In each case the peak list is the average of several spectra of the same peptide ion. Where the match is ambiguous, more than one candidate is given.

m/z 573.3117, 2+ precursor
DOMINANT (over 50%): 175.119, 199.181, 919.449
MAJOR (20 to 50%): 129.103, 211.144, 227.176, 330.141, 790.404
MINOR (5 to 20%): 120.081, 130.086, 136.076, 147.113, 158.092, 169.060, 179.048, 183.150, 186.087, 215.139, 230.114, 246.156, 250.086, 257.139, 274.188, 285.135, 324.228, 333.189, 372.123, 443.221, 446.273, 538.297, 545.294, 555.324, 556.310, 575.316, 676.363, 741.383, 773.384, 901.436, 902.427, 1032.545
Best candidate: LLENTELSAR, 0.99
Mods: none; Monoisotopic mass: 1144.6088 Da; Share of listed intensity explained: 56%; Taxon: Escherichia coli
Fragment assignments: y1-NH3 158.092, y1 175.119, a2 199.181, b2 227.176, y2 246.156, y3 333.189, y4 446.273, y5 575.316, y6 676.363, y7-NH3 773.384, y7 790.404, y8-H2O 901.436, y8-NH3 902.427, y8 919.449

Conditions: Organism(s): Escherichia coli. Which fragmentation method? HCD.